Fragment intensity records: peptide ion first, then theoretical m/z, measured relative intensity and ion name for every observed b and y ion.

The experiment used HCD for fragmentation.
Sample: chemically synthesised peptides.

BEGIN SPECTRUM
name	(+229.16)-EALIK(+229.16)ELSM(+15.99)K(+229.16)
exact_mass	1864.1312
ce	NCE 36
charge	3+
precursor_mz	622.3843
ProductMz;Intensity;annotation
359.213;50;b1
376.276;33;y1
430.250;33;b2
507.342;33;b5++
543.334;33;b3
571.863;100;b6++
628.405;67;b7++
656.418;33;b4
671.921;33;b8++
END SPECTRUM

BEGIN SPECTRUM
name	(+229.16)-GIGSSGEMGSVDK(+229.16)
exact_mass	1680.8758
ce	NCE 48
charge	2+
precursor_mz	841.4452
ProductMz;Intensity;annotation
287.192;100;b1
376.276;58;y1
400.276;25;b2
457.297;20;b3
491.303;11;y2
544.329;13;b4
590.371;3;y3
631.361;8;b5
677.403;3;y4
688.383;10;b6
734.425;4;y5
817.425;16;b7
865.465;1;y6
948.466;4;b8
1005.487;4;b9
1092.519;1;b10
1282.615;1;y11
END SPECTRUM

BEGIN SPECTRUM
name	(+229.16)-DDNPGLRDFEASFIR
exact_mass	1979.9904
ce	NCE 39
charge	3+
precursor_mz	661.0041
ProductMz;Intensity;annotation
175.119;100;y1
288.203;9;y2
345.197;22;b1
435.271;6;y3
460.224;93;b2
499.267;12;b7++
522.303;11;y4
556.780;26;b8++
570.793;2;y9++
574.267;79;b3
593.341;41;y5
627.336;2;y10++
630.315;6;b9++
655.846;2;y11++
671.320;4;b4
694.836;32;b10++
704.373;26;y12++
722.383;19;y6
728.341;35;b5
730.354;21;b11++
761.394;70;y13++
773.870;51;b12++
818.908;22;y14++
841.425;9;b6
847.405;25;b13++
869.452;26;y7
903.947;7;b14++
984.479;21;y8
END SPECTRUM

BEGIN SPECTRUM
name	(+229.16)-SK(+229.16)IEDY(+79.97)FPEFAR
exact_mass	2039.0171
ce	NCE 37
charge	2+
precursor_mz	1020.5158
ProductMz;Intensity;annotation
175.119;100;y1
246.156;32;y2
317.202;18;b1
393.224;93;y3
522.267;5;y4
619.320;51;y5
637.825;16;b6++
674.460;47;b2
711.360;20;b7++
759.886;7;b8++
766.388;14;y6
787.544;22;b3
824.407;18;b9++
897.941;4;b10++
916.587;23;b4
1009.418;61;y7
1031.614;80;b5
1124.445;12;y8
1253.487;4;y9
1274.643;8;b6
1366.572;10;y10
1421.712;11;b7
1647.807;4;b9
1865.913;6;b11
END SPECTRUM

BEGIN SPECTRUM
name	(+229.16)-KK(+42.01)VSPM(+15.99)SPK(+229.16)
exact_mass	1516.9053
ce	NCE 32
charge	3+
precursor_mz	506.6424
ProductMz;Intensity;annotation
237.168;15;y2++
264.689;14;b2++
280.684;3;y3++
314.223;8;b3++
354.202;4;y4++
357.739;25;b4++
376.276;35;y1
402.728;100;y5++
406.266;5;b5++
446.244;12;y6++
473.328;78;y2
479.783;7;b6++
523.299;5;b7++
528.371;46;b2
560.361;55;y3
627.439;29;b3
707.396;10;y4
714.471;71;b4
804.449;26;y5
891.481;4;y6
END SPECTRUM

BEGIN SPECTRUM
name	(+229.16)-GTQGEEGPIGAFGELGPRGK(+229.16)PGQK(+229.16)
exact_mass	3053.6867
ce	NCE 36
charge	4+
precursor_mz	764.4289
ProductMz;Intensity;annotation
287.192;2;b1
329.708;1;y4++
376.276;6;y1
388.239;6;b2
442.619;1;y8+++
461.626;2;y9+++
499.321;18;y10+++
516.298;18;b3
536.848;2;y6++
542.335;1;y11+++
561.356;3;y3
573.319;16;b4
610.365;9;y13+++
634.044;7;y14+++
653.051;18;y15+++
658.409;13;y4
663.424;5;y8++
690.746;2;y16+++
691.935;12;y9++
702.362;33;b5
723.097;28;y17+++
742.104;23;y18+++
748.477;14;y10++
785.118;7;y19+++
799.769;5;b20+++
812.999;6;y11++
831.405;32;b6
841.509;45;y12++
847.139;3;y21+++
888.426;89;b7
889.826;2;y22+++
893.813;1;b23+++
915.044;46;y13++
923.508;1;y23+++
950.562;29;y14++
979.073;100;y15++
985.479;1;b8
1035.615;21;y16++
1072.688;2;y6
1084.141;16;y17++
1098.563;9;b9
1112.652;15;y18++
1155.584;5;b10
1177.173;4;y19++
1226.621;6;b11
1241.695;1;y20++
1270.205;3;y21++
1373.690;2;b12
1559.754;3;b14
END SPECTRUM

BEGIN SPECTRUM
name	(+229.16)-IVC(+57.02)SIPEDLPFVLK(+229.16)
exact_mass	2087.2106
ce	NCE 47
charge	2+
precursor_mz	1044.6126
ProductMz;Intensity;annotation
343.254;100;b1
376.276;39;y1
442.323;47;b2
489.360;24;y2
588.428;8;y3
602.353;44;b3
689.385;37;b4
735.497;2;y4
802.469;10;b5
832.549;9;y5
945.633;1;y6
1143.592;3;b8
END SPECTRUM

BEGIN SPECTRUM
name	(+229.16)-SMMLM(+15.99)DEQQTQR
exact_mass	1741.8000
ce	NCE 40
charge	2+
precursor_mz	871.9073
ProductMz;Intensity;annotation
175.119;59;y1
303.178;21;y2
317.202;70;b1
404.225;11;y3
448.243;83;b2
532.284;7;y4
579.283;100;b3
660.342;32;y5
692.367;54;b4
789.385;88;y6
839.403;6;b5
904.412;23;y7
954.430;6;b6
END SPECTRUM

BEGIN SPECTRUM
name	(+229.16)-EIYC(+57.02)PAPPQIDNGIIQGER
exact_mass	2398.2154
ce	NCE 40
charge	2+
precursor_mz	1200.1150
ProductMz;Intensity;annotation
175.119;17;y1
359.213;100;b1
361.183;6;y3
472.297;58;b2
489.242;8;y4
602.326;7;y5
635.360;40;b3
670.352;2;y12++
715.410;2;y6
718.878;4;y13++
754.397;1;y14++
772.431;20;y7
795.391;39;b4
886.474;55;y8
892.444;6;b5
963.481;21;b6
964.470;4;y17++
1001.501;8;y9
1114.585;7;y10
1242.644;4;y11
1339.696;11;y12
1436.749;26;y13
1507.786;3;y14
1604.839;18;y15
1764.870;4;y16
1927.933;3;y17
END SPECTRUM